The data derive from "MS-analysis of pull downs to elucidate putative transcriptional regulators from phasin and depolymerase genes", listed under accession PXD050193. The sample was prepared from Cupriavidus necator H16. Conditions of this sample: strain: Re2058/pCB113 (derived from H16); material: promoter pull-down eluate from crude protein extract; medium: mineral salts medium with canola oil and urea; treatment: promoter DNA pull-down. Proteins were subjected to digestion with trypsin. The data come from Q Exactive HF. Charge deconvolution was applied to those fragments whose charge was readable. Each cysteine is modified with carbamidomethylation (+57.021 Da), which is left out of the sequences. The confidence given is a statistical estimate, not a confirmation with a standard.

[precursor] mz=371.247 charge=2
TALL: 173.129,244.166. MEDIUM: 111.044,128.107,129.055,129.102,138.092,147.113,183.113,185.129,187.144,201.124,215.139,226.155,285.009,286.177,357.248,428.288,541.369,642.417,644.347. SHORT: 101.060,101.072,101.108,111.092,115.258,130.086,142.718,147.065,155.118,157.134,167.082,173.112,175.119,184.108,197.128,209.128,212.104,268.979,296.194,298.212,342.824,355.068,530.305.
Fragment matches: 244.166 = y2; 173.129 = a2; 286.177 = int. TLA; 129.102 = y1-H2O; 226.155 = y2-H2O; 147.113 = y1; 187.144 = int. TL-CO; 201.124 = b2; 215.139 = int. TL; 541.369 = y5; 428.288 = y4; 183.113 = b2-H2O; 357.248 = y3; 185.129 = int. LA; 642.417 = y6; 130.086 = y1-NH3; 101.108 = imm. K; 157.134 = int. LA-CO; 197.128 = int. TL-H2O; 296.194 = b3-H2O; 298.212 = int. LAI
Top candidate: VTLAIPK
Confidence: 0.99
PTMs: none | Formula: C35H64N8O9 | Explained intensity: 72% | Backbone bonds with an ion: 6 of 6 | From protein: Trigger factor (tig, Q0KBK5) | Residues: 15-21 | Protein's organism: Cupriavidus necator